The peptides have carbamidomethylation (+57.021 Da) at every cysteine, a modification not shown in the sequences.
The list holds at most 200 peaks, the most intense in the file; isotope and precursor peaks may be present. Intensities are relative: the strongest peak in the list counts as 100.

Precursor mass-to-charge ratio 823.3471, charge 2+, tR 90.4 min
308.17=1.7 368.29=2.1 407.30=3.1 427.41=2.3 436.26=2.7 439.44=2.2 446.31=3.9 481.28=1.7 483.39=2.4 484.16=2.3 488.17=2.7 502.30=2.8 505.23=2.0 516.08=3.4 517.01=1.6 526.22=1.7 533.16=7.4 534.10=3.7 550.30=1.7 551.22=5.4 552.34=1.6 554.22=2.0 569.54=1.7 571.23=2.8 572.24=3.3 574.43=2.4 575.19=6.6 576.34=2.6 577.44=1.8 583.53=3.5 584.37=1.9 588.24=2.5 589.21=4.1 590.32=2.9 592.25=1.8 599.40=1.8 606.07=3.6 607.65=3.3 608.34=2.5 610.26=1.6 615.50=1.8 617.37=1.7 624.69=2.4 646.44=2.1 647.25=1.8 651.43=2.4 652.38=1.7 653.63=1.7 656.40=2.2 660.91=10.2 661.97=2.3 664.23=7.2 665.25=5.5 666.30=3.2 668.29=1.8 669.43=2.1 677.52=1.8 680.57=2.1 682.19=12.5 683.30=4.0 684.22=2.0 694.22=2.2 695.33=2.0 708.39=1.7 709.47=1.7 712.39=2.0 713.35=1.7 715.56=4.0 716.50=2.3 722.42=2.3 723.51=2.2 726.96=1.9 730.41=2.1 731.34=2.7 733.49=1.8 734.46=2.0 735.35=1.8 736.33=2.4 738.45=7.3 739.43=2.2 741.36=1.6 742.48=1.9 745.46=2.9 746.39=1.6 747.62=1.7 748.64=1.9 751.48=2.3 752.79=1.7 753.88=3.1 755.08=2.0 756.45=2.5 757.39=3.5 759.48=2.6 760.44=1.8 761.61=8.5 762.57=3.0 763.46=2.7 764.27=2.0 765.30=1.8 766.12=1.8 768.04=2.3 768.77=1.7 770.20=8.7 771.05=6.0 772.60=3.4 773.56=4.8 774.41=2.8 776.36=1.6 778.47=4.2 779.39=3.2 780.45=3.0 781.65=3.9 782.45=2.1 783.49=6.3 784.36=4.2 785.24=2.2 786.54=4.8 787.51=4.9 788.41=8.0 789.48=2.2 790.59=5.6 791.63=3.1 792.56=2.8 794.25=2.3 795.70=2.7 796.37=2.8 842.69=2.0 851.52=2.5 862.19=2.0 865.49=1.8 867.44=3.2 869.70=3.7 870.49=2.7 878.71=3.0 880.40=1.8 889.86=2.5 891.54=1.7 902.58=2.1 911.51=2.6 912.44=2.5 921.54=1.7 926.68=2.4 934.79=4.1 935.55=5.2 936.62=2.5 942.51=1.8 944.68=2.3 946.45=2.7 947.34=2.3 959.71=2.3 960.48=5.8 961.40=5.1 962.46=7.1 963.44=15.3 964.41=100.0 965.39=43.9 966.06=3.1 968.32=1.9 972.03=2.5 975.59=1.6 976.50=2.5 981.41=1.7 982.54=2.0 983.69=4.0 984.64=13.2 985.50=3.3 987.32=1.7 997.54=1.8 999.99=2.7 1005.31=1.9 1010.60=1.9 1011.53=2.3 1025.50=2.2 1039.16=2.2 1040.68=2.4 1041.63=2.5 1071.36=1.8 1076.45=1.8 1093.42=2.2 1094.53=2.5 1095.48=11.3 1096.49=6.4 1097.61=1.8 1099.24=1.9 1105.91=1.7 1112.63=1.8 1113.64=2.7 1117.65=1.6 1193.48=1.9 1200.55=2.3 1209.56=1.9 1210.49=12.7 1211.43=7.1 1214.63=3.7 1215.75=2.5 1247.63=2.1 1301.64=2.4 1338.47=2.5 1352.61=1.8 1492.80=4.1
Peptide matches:
1) SGYQDMPEYENFR(+10), confident
Molecular formula: C65[13C]6H98N14[15N]4O25S
Calculated monoisotopic mass: 1644.6754 Da
Error: +2.6 ppm
Matched intensity: 33%
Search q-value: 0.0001
Source protein: Protein transport protein Sec23A (SEC23A, Q15436)
Protein positions: 670-682
Precursor neutral mass: 1644.680 Da
Assignments: b4 at 436.26; y3 at 446.31; b5-H2O at 533.16; b5 at 551.22; b5+i at 552.34; y4 at 575.19; y4+i at 576.34; y10-H2O(2+) at 660.91; b6-H2O at 664.23; b6 at 682.19; b6+i at 683.30; y6 at 867.44; y7-H2O at 946.45; y7 at 964.41; y7+i at 965.39; y8 at 1095.48; y8+i at 1096.49; y9 at 1210.49; y9+i at 1211.43; y10 at 1338.47

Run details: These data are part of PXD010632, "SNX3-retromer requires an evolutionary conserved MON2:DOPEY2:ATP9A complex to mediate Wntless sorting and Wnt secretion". This one is from Homo sapiens. Sample details: strain: RPE-1; material: cell lysate; extract: GFP nanotrap immunoprecipitation; silac channels: GFP (light), GFP-SNX3 (medium), GFP-SNX12 (heavy). The peptides result from digestion with trypsin. For these measurements the instrument was LTQ Orbitrap Velos and fragmentation was done by CID. Fragments were measured at unit resolution, so match them within 0.5 m/z.